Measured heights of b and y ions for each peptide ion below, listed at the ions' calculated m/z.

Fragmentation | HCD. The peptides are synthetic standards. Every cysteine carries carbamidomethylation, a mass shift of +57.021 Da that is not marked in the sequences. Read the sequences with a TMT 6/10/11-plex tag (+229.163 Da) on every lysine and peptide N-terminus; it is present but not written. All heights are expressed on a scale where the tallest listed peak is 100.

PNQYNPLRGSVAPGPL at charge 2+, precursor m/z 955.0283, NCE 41
229.155 [100.0] y2
286.176 [34.0] y3
383.229 [41.0] y4
441.266 [17.0] b2
454.266 [8.0] y5
569.324 [22.0] b3
678.865 [9.0] b10++
728.399 [14.0] b11++
732.388 [13.0] b4
763.917 [10.0] b12++
846.431 [43.0] b5
1056.568 [5.0] b7
1063.626 [14.0] y11
1177.669 [7.0] y12
1340.732 [8.0] y13
1356.722 [5.0] b10
1582.834 [5.0] y15
1680.902 [7.0] b14

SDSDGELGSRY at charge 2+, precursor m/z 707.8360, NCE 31
182.081 [7.0] y1
317.202 [7.0] b1
432.229 [29.6] b2
482.236 [5.6] y4
519.261 [5.6] b3
595.320 [32.4] y5
617.299 [39.4] b10++
634.288 [83.1] b4
691.310 [11.3] b5
781.384 [100.0] y7
820.352 [70.4] b6
896.411 [7.0] y8
933.436 [26.8] b7
983.443 [39.4] y9
990.458 [19.7] b8
1077.490 [11.3] b9
1098.470 [9.9] y10

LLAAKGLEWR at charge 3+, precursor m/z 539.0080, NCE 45
175.119 [68.0] y1
343.254 [54.0] b1
361.198 [100.0] y2
456.338 [34.0] b2
478.339 [15.0] b5++
490.241 [4.0] y3
506.850 [42.0] b6++
509.306 [1.0] y6++
527.375 [35.0] b3
544.824 [3.0] y7++
563.392 [16.0] b7++
580.343 [9.0] y8++
598.413 [18.0] b4
603.325 [3.0] y4
627.913 [14.0] b8++
636.885 [11.0] y9++
660.346 [16.0] y5
720.953 [4.0] b9++
1017.604 [2.0] y6
1088.641 [4.0] y7
1159.678 [7.0] y8
1272.763 [4.0] y9

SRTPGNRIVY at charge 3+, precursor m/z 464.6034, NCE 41
182.081 [62.8] y1
237.155 [71.4] b2++
281.150 [11.4] y2
287.679 [17.1] b3++
317.202 [28.6] b1
336.206 [8.6] b4++
364.716 [28.6] b5++
409.730 [5.7] y7++
421.738 [65.7] b6++
460.253 [2.9] y8++
473.303 [5.7] b2
499.788 [14.3] b7++
538.304 [22.9] y9++
550.335 [11.4] y4
556.330 [17.1] b8++
664.378 [17.1] y5
721.399 [57.1] y6
728.425 [5.7] b5
818.452 [100.0] y7
842.468 [28.6] b6
919.500 [14.3] y8

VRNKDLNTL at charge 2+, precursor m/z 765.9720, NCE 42
233.150 [5.0] y2
329.239 [15.0] b1
485.340 [14.0] b2
536.337 [100.0] b5++
592.879 [7.0] b6++
599.383 [11.0] b3
649.901 [26.0] b7++
700.425 [6.0] b8++
1046.604 [8.0] y7
1071.667 [7.0] b5

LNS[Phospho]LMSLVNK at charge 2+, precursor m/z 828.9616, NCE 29
343.254 [16.0] b1
376.276 [14.0] y1
457.297 [13.0] b2
490.319 [19.0] y2
589.387 [13.0] y3
702.471 [8.0] y4
789.503 [100.0] y5
868.420 [12.0] b5
920.544 [14.0] y6
1033.628 [21.0] y7
1167.605 [5.0] b8
1281.648 [3.0] b9

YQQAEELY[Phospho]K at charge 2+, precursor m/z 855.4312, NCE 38
376.276 [70.0] y1
393.234 [100.0] b1
521.292 [81.0] b2
619.305 [49.0] y2
649.351 [79.0] b3
720.388 [46.0] b4
732.389 [41.0] y3
849.430 [60.0] b5
861.432 [12.0] y4
978.473 [55.0] b6
990.475 [12.0] y5
1061.512 [28.0] y6
1091.557 [34.0] b7
1334.587 [10.0] b8

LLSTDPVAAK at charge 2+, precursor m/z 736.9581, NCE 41
343.254 [62.0] b1
376.276 [35.0] y1
447.313 [28.0] y2
456.338 [33.0] b2
518.350 [33.0] y3
543.370 [21.0] b3
617.418 [7.0] y4
644.418 [7.0] b4
714.471 [100.0] y5
759.445 [88.0] b5
829.498 [7.0] y6
856.498 [3.0] b6
930.546 [6.0] y7
955.566 [10.0] b7
1017.578 [9.0] y8
1026.603 [8.0] b8
1097.640 [3.0] b9
1130.662 [7.0] y9

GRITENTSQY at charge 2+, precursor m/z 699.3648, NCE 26
182.081 [3.0] y1
310.140 [7.0] y2
393.737 [6.0] b5++
397.172 [3.0] y3
443.293 [2.0] b2
450.759 [4.0] b6++
501.283 [7.0] b7++
544.799 [19.0] b8++
556.377 [2.0] b3
608.828 [100.0] b9++
612.262 [2.0] y5
657.424 [1.0] b4
786.467 [4.0] b5
900.510 [3.0] b6
1088.590 [10.0] b8
1216.648 [3.0] b9

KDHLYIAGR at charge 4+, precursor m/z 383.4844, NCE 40
175.119 [11.0] y1
232.140 [3.0] y2
294.218 [2.0] b1++
303.178 [15.0] y3
351.731 [100.0] b2++
416.262 [14.0] y4
420.261 [29.0] b3++
476.803 [3.0] b4++
579.325 [7.0] y5
702.455 [1.0] b2